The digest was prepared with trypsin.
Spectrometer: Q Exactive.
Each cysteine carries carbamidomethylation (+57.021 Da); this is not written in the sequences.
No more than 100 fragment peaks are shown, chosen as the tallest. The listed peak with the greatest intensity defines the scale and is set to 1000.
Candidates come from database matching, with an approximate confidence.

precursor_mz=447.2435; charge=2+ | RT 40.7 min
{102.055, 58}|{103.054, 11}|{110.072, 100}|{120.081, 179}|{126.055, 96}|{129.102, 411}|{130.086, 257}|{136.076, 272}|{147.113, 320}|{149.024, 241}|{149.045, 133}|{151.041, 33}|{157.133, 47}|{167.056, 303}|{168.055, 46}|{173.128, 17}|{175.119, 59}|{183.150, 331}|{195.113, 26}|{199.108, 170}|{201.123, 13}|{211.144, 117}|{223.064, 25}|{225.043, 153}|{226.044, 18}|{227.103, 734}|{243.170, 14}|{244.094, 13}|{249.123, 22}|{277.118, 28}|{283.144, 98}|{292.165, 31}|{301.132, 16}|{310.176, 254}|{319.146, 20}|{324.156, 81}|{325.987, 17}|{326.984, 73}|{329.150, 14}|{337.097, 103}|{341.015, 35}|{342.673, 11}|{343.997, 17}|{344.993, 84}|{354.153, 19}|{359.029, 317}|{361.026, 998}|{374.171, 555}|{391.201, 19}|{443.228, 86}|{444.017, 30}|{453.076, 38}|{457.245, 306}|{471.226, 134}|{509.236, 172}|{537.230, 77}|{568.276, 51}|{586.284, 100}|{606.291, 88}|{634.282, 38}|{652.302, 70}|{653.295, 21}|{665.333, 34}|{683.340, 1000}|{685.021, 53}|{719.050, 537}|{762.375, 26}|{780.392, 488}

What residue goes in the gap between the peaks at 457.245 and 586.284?
A residue mass of 129.043, that of glutamate (E), matches the observed gap of 129.039.

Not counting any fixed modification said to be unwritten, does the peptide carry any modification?
None to report.

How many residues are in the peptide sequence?
Residue count: 7.

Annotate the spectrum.
- 147.113: y1 +K
- 310.176: y2 +Y
- 457.245: y3 +F
- 586.284: y4 +E
- 683.340: y5 +P
- 780.392: y6 +P
- 211.144: b2 +LP
- 129.102: y1-18
- 130.086: y1-17
- 292.165: y2-18
- 568.276: y4-18
- 665.333: y5-18
- 762.375: y6-18
- 183.150: a2
- 324.156: PPE internal
- 374.171: PEF internal
- 471.226: PPEF internal
- 102.055: imm E
- 120.081: imm F
- 136.076: imm Y

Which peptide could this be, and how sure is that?
LPPEFYK
Match probability: 0.99